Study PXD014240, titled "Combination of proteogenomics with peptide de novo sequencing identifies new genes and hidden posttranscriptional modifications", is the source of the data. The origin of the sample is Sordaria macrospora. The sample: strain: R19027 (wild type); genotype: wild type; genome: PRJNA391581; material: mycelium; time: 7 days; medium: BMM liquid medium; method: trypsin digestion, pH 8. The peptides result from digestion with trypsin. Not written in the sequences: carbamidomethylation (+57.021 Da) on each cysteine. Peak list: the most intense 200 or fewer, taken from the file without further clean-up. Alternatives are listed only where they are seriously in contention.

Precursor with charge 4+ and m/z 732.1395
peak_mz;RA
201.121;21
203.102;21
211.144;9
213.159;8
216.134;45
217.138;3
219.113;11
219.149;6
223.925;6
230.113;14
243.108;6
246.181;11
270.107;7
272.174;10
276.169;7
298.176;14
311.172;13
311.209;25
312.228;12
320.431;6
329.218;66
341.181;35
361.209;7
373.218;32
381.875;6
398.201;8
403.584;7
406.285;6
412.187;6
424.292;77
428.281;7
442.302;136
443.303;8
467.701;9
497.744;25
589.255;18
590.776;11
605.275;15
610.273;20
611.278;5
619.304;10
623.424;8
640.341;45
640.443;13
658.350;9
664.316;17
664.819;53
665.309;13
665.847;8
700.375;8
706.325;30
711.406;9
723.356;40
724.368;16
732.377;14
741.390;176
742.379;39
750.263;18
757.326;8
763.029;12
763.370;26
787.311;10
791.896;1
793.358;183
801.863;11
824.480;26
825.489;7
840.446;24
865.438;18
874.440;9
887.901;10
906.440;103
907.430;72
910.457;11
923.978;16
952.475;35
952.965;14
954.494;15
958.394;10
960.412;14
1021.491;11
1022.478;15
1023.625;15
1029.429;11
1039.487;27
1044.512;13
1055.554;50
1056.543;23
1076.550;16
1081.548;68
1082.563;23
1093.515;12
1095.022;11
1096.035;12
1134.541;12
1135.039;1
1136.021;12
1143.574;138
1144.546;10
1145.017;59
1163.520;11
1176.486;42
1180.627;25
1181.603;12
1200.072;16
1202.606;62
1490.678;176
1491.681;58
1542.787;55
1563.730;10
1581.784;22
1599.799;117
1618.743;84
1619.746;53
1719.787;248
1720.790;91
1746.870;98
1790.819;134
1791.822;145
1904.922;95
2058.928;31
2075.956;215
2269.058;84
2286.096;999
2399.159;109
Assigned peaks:
610.273,y5
723.356,y6
497.744,y8++
590.776,y10++
664.316,y11++
1490.678,y12
1618.743,y13
1719.787,y14
1790.819,y15
952.475,y16++
2075.956,y18
1095.022,y19++
2286.096,y20
2399.159,y21
1200.072,y21++
312.228,b3
640.443,b6
706.325,y6-NH3
1163.520,y10-NH3
2058.928,y18-NH3
2269.058,y20-NH3
1134.541,y20-H2O++
201.121,LS internal
211.144,LP internal
213.159,VL internal
216.134,SK internal
230.113,TQ internal
311.209,LSK-H2O internal
329.218,LSK internal
442.302,LSKL internal
217.138,SK internal isotope
443.303,LSKL internal isotope
611.278,y5 isotope
1135.039,y20-H2O++ isotope
1491.681,y12 isotope
1619.746,y13 isotope
1720.790,y14 isotope
1791.822,y15 isotope
Interpretation: VVLSKLPIGDLATQYFADRDIFCAGR, probability 99%
Precursor mass error: +2.4 ppm | Intensity explained: 55% | Bond coverage: 15 of 25 | Protein: T-complex protein 1 subunit eta (SMACR_06061, A0A8S8ZLD2) | Position in protein: 290-315 | Protein's organism: Sordaria macrospora
Looks chimeric with: FADDDWLAANGLLSTEDDVK (3+), giving b2 219.113, y2 246.181, y3 361.209, y5 605.275, y7 793.358, y8 906.440, y10 1076.550, b11 1176.486